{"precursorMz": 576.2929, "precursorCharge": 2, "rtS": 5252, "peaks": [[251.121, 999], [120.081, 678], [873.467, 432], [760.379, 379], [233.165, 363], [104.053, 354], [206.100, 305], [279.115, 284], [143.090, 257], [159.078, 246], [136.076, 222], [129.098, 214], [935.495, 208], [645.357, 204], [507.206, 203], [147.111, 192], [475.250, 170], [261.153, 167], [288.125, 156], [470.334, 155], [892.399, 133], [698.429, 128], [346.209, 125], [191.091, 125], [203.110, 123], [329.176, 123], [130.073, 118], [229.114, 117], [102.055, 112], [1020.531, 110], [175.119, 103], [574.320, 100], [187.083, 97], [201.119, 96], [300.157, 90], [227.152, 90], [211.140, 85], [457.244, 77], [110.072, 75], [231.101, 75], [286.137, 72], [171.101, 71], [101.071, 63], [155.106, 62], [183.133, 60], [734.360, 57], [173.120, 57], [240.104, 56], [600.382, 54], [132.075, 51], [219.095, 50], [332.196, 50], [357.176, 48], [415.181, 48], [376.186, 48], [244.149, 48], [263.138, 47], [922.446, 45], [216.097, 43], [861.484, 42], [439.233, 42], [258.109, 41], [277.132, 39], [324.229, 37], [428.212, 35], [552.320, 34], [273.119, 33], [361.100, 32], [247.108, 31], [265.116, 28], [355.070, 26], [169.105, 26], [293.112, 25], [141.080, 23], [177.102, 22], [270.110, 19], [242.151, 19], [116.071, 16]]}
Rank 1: MFLDAVEQAK - 99%
Modifications: none | Elemental formula: C51H82N12O16S | Theoretical neutral mass: 1150.5692 Da | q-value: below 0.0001 | Protein's organism: Gallus gallus
Labelled peaks: 251.121: a2, 120.081: F immonium, 873.467: y8, 760.379: y7, 104.053: M immonium, 279.115: b2, 645.357: y6, 147.111: y1, 475.250: y4, 346.209: y3, 329.176: y3-NH3, 102.055: E immonium, 1020.531: y9, 574.320: y5, 300.157: internal-LDA, 457.244: y4-H2O, 286.137: internal-DAV, 101.071: Q immonium, 357.176: internal-VEQ, 415.181: internal-DAVE, 376.186: internal-FLD, 258.109: internal-EQ, 428.212: internal-AVEQ

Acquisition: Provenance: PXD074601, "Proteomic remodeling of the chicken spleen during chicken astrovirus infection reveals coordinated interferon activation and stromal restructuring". Material from Gallus gallus was analysed. Experimental condition: strain: specific-pathogen-free White Leghorn; material: spleen; time: 4 days post-infection. The peptides result from digestion with trypsin. Measurements were performed with Q Exactive as the instrument.